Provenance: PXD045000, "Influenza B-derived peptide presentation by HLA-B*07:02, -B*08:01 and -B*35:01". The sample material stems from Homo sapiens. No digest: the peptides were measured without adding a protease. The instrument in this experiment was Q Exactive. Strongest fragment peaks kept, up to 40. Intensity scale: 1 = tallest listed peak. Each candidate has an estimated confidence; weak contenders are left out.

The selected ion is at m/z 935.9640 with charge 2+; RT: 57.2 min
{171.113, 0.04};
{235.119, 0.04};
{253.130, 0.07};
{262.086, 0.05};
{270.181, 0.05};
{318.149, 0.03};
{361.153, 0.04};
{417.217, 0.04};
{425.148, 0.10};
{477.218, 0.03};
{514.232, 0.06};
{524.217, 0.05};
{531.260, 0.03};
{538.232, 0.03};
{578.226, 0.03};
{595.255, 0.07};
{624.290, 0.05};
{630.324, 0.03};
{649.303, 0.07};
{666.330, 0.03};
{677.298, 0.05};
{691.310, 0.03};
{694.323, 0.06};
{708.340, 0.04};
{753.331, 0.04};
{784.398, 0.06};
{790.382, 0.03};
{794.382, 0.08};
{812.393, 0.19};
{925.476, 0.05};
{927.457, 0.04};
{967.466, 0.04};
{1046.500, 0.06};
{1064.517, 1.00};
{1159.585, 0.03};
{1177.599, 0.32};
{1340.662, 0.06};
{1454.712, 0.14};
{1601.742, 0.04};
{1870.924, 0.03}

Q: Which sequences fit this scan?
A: VAVM(+15.99)NYLPTLEFSHPH
Confidence: firm

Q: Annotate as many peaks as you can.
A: y2 253.130, y4 477.218, y5 624.290, y6 753.331, y8 967.466, y9 1064.517, y10 1177.599, y11 1340.662, y12 1454.712, y13 1601.742, b2 171.113, b3 270.181, b4 417.217, b5 531.260, b6 694.323, y2-H2O 235.119, y9-H2O 1046.500, y10-H2O 1159.585, b5-NH3 514.232, b6-CH4SO 630.324, b6-NH3 677.298, b7-NH3 790.382, a6 666.330, parent-NH3++ 927.457, parent 1870.924, internal M(+15.99)N 262.086, internal AVM(+15.99) 318.149, internal VM(+15.99)N 361.153, internal M(+15.99)NY 425.148, internal VM(+15.99)NY 524.217, internal M(+15.99)NYL 538.232

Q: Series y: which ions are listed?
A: y2, y4, y5, y6, y8, y9, y10, y11, y12 and y13.

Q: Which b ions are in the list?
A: b2, b3, b4, b5 and b6.

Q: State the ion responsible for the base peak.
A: m/z 1064.517, ion y9, the last 9 residues (PTLEFSHPH), charge 1+.